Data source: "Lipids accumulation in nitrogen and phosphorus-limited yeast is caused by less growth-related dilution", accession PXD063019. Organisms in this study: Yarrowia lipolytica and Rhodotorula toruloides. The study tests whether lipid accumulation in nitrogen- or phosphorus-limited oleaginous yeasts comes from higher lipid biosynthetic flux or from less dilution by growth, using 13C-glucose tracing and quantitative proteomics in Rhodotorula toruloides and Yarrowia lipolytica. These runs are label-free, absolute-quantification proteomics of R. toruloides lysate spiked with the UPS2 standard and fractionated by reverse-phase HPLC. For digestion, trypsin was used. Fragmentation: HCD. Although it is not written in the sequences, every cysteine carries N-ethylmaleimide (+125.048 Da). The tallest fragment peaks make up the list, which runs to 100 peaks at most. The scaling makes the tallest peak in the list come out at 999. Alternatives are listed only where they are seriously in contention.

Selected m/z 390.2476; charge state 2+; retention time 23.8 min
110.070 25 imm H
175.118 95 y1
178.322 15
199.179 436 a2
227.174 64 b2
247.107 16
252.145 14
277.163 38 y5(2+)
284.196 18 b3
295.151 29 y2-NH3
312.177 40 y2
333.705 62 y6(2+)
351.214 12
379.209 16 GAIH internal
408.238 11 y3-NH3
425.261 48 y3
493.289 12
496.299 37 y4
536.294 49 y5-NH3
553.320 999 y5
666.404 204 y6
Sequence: IIGAIHR
Match confidence: 99%
Modified residues: none | Mass error: -0.9 ppm | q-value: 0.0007 | Residues whose order the peaks leave open: none